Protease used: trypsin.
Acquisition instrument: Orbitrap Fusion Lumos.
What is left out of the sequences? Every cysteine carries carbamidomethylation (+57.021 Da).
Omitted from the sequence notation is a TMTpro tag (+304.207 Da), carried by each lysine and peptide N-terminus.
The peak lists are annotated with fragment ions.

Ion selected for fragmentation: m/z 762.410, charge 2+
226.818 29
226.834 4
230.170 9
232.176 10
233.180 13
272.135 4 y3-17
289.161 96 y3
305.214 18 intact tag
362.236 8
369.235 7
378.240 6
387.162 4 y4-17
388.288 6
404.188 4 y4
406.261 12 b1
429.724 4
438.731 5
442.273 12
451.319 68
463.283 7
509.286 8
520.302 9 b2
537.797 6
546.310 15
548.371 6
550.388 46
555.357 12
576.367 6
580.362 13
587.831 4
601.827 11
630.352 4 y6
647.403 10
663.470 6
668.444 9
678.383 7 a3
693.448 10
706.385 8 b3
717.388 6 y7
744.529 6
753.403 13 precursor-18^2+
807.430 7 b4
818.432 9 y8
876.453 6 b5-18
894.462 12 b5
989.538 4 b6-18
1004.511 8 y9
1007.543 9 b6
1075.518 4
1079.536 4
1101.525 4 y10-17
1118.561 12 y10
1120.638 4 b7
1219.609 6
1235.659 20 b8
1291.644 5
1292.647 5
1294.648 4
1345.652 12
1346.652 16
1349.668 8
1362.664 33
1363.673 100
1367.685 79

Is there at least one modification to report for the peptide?
Yes - deamidation on N8.

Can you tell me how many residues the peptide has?
11 residues in total.

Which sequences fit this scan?
TNWTSLLN(deam)GGR (very strong)

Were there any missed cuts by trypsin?
Missed sites: 0.